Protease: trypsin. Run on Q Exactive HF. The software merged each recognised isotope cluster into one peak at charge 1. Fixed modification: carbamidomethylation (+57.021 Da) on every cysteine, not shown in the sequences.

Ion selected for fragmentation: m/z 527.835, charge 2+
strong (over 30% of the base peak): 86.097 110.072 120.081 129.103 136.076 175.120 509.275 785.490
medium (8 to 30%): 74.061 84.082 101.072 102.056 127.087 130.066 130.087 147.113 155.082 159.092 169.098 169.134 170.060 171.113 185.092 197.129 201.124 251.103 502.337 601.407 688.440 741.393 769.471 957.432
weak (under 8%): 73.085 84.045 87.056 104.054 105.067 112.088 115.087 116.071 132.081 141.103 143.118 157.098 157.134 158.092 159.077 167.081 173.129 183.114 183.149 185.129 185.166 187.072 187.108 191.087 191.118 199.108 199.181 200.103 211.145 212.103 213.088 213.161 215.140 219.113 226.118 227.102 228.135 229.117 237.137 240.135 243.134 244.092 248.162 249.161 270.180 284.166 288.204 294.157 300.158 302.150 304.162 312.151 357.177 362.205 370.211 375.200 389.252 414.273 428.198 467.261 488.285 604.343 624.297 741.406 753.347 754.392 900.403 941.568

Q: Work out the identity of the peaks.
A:
- 175.120: y1 +R
- 389.252: y3 +IT
- 502.337: y4 +L
- 601.407: y5 +V
- 688.440: y6 +S
- 785.490: y7 +P
- 171.113: b2 +LG
- 270.180: b3 +V
- 158.092: y1-NH3
- 143.118: a2
- 74.061: T immonium
- 86.097: L/I immonium
- 112.088: R-NH3 immonium

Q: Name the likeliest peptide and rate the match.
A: LGVPSVLITR
Confidence in the match: confident

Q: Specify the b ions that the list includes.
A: b2 and b3.